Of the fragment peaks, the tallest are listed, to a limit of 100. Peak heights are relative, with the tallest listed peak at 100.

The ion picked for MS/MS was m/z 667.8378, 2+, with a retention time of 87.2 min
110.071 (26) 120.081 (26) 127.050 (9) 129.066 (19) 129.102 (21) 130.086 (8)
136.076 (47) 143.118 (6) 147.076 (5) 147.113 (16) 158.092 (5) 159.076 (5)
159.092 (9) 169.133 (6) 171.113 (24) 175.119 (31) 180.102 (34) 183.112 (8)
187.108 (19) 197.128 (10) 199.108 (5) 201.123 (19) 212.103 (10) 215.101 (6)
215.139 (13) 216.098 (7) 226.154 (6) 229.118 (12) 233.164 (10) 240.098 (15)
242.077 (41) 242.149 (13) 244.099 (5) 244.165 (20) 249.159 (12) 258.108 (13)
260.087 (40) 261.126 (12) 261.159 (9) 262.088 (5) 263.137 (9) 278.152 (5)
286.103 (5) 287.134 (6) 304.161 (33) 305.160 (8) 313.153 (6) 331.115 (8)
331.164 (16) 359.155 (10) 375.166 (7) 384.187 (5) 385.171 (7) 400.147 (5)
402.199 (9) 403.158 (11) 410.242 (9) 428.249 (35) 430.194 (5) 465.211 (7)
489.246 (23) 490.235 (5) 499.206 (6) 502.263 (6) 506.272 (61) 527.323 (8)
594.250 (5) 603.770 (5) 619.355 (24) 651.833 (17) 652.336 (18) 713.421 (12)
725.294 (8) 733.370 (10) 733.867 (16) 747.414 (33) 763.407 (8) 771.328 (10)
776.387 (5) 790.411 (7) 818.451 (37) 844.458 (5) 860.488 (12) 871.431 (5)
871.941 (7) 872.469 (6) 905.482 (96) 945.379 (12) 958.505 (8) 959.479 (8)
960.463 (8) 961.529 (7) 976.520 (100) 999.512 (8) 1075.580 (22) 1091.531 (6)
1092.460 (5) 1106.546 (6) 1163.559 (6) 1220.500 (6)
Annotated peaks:
y1 175.119
y4 506.272
y5 619.355
y6 747.414
y7 818.451
y8 905.482
y9 976.520
y10 1075.580
b3 260.087
b4 359.155
b5 430.194
y1-NH3 158.092
y2-NH3 305.160
y4-NH3 489.246
y9-H2O 958.505
b2-H2O 127.050
b3-H2O 242.077
a5 402.199
int VA-CO 143.118
int AS 159.076
int VA 171.113
int DV-CO 187.108
int DV 215.101
int QL 242.149
int SAQ 287.134
int AQLP 410.242
imm(F) 120.081
Leading candidate: GSDVASAQLPSFR
How sure: confident
Calculated mass: 1333.6626 Da | Precursor mass error: -1.2 ppm | Share of listed intensity explained: 46% | Organism: Mus musculus | Residues the ladder does not order: G1-D3, P10-F12
Likely also present: IM[Oxidation]NTFSVVPSPK [z=2] - y1 147.113, y2 244.165, b2 261.126, b3 375.166, y4 428.249, y7 713.421, y8 860.488, y9 961.529

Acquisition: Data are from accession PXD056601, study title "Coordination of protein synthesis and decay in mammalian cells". The analysed material came from Mus musculus. Cleaved with trypsin. Instrument: Orbitrap Exploris 480 (fragmentation by HCD).